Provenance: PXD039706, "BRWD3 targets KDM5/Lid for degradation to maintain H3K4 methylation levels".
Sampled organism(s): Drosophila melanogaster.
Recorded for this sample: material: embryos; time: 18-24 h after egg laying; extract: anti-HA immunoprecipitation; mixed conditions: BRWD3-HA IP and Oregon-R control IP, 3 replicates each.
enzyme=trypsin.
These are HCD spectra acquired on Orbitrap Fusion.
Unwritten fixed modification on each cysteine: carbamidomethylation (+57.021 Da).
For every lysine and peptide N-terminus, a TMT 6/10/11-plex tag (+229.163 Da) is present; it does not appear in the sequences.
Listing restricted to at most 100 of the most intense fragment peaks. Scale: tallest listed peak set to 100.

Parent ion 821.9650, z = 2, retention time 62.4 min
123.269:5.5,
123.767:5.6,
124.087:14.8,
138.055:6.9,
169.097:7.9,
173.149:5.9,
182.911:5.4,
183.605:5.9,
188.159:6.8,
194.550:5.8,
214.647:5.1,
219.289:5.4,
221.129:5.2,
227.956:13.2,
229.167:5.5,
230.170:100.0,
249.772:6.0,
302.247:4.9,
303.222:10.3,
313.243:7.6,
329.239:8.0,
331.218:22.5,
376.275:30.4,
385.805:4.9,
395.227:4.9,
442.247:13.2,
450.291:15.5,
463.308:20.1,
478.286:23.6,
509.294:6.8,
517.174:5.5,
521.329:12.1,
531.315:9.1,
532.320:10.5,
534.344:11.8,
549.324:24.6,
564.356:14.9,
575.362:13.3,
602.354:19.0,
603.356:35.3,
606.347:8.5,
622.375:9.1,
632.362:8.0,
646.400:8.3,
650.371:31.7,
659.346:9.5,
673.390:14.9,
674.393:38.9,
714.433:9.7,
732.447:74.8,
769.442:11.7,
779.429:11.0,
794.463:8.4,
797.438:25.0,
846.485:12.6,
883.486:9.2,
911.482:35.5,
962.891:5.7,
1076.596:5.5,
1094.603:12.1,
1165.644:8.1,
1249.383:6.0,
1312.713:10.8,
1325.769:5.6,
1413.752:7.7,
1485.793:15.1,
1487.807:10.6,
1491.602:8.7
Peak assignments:
y1+ +K: 376.28
y2+ +S: 463.31
y3+ +T: 564.36
y5+ +PA: 732.45
y6+ +N: 846.49
y8+ +TF: 1094.60
y9+ +A: 1165.64
y10+ +F: 1312.71
b1+ +T: 331.22
b2+ +F: 478.29
b3+ +A: 549.32
b4+ +T: 650.37
b5+ +F: 797.44
b6+ +N: 911.48
y5-H2O+: 714.43
y8-H2O+: 1076.60
b3-H2O+: 531.32
b4-H2O+: 632.36
b5-H2O+: 779.43
a1+: 303.22
a2+: 450.29
a3+: 521.33
a4+: 622.38
a5+: 769.44
a6+: 883.49
internal-PA: 169.10
cleaved tag: 230.17
Assignment: TFATFNPATSK, almost certain, 99%
Chemical formula: C70[13C]8H121N15[15N]2O21
Theoretical neutral mass: 1641.9132 Da
Precursor error: +1.4 ppm
Matched intensity: 59%
Bonds covered: 9 of 10
Measured neutral mass: 1641.915 Da